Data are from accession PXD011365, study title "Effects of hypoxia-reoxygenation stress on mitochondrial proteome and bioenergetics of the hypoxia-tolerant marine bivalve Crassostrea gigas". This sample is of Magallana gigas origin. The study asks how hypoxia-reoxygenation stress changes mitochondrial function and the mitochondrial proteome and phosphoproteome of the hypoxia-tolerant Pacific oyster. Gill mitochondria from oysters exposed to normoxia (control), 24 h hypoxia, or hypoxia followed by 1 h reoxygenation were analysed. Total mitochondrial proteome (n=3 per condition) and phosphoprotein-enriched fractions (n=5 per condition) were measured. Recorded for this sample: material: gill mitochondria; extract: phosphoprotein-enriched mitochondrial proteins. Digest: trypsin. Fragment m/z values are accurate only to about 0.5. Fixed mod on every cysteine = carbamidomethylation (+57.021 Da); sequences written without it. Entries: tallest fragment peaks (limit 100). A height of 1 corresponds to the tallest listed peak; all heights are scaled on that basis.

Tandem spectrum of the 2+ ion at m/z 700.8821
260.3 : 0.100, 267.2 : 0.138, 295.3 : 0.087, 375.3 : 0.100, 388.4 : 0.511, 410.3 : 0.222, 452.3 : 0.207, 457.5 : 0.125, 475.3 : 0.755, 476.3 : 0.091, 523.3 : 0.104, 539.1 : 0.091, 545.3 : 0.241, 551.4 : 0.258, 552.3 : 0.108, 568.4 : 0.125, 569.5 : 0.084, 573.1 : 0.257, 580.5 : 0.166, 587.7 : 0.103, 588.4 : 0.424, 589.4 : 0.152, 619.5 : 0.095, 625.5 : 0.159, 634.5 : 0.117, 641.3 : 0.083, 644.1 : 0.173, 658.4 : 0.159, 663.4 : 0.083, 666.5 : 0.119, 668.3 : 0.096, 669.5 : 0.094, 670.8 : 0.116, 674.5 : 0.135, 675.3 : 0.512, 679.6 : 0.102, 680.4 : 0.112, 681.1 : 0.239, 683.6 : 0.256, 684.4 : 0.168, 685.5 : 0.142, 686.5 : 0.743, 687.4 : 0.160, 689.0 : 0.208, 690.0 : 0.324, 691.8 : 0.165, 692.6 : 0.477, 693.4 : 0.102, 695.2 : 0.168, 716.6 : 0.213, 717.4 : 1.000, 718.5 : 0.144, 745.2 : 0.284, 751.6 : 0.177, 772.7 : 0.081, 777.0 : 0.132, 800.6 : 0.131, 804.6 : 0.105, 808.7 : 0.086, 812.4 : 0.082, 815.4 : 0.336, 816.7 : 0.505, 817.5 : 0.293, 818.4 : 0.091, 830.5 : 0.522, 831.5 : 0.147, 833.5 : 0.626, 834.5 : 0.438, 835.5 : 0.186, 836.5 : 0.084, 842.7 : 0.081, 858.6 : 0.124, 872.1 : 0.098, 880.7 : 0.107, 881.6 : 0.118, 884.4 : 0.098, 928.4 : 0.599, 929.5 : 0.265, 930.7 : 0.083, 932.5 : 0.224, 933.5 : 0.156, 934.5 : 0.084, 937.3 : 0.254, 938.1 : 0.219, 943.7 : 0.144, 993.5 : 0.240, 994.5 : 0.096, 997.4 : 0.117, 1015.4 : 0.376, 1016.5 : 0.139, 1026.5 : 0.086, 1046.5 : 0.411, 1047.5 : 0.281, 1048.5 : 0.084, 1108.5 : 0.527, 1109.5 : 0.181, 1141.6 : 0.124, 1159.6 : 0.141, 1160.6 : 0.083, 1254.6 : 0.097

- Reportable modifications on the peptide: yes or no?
  No, none.

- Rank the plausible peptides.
  AGILNVEDTLDIK (very strong, 99%)

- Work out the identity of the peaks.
  260.3  y_2 +IK
375.3  y_3 +D
833.5  y_7
932.5  y_8 +V
1046.5  y_9 +N
1159.6  y_10 +L
580.5  y_10^2
568.4  b_6
812.4  b_8 +ED
1026.5  b_10 +TL
1254.6  b_12 +DI
452.3  b_5-17
551.4  b_6-17
680.4  b_7-17
1141.6  b_11 or y_10-18
552.3  b_6-17 iso1
933.5  y_8 iso1
1047.5  y_9 iso1
1160.6  y_10 iso1